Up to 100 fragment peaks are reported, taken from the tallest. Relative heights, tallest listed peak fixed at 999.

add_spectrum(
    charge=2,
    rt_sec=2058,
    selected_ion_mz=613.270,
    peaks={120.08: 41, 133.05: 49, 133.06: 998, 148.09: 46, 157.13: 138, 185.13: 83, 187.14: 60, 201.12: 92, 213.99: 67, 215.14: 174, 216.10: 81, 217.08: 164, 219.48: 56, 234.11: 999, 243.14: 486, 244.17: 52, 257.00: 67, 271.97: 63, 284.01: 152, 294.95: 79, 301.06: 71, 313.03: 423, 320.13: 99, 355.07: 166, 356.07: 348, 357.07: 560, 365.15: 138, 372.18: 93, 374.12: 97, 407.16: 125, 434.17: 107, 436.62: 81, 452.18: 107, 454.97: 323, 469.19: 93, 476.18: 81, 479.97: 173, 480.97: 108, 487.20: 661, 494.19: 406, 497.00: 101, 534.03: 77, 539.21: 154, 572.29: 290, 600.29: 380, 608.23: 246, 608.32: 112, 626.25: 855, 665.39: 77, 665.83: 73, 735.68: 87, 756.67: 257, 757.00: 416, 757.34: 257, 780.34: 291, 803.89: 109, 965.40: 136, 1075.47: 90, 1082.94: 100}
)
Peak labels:
133.06: y1
201.12: int(IS)
215.14: a2
216.10: y2-H2O
217.08: y2-NH3
234.11: y2
243.14: b2
320.13: int(SMT)
365.15: y3
372.18: b3
374.12: int(EED)
407.16: int(SSMT)
434.17: y4-H2O
452.18: y4
469.19: b4-H2O
487.20: b4
539.21: y5
572.29: a5
600.29: b5
608.23: y6-H2O
626.25: y6
965.40: y9-H2O
1075.47: b10-H2O
Proposed peptides:
1) LEEDISSSMTN	0.99
Theoretical neutral mass: 1224.5180 Da
Intensity explained: 54%
Bonds covered: 9 of 10
Taxon: Homo sapiens

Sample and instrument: The sample was taken from Homo sapiens. The data were collected using HCD fragmentation.